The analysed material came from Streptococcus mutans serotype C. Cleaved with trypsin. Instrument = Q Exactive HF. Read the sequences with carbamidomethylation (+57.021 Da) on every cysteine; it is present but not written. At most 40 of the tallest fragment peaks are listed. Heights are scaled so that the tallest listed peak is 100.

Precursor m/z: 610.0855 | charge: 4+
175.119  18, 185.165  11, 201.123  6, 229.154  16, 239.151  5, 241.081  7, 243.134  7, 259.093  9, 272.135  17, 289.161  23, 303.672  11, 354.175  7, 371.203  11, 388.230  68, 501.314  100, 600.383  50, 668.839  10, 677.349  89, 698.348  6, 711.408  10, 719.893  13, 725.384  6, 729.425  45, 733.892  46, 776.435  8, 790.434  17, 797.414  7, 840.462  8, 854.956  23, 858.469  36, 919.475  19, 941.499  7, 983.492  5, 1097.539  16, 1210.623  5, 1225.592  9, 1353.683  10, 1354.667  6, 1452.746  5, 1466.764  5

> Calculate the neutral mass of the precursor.
2436.313 Da, calculated as (m/z − 1.00728) × 4.

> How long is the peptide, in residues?
The peptide is 20 residues long.

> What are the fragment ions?
501.31 [y4] | 677.35 [b11(2+)] | 388.23 [y3] | 600.38 [y5] | 733.89 [b12(2+)] | 729.43 [y6] | 858.47 [y7] | 289.16 [y2] | 854.96 [b14(2+)] | 919.48 [b15(2+)] | 175.12 [y1] | 790.43 [b13(2+)] | 272.14 [y2-NH3] | 371.20 [b3] | 1353.68 [b11] | 668.84 [b11-NH3(2+)] | 711.41 [y6-H2O] | 259.09 [internal-EE] | 840.46 [y7-H2O] | 243.13 [internal-LE] | 941.50 [b7] | 241.08 [internal-EE-H2O] | 354.18 [b3-NH3] | 725.38 [b12-NH3(2+)] | 201.12 [internal-SL] | 239.15 [b2-H2O] | 1466.76 [b12]

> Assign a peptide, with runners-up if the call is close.
1) KQNWVERPSLDILEEVIVNR: confident

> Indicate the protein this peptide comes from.
SseB family protein (IGS65_008415, A0AAX1K266), residues 76 to 95.

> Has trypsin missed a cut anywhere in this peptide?
The number of missed sites is 1: after K1.

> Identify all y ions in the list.
y1, y2, y3, y4, y5, y6 and y7.

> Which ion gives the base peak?
m/z 501.314 is assigned as y4, that is, the last 4 residues (IVNR), charge 1+.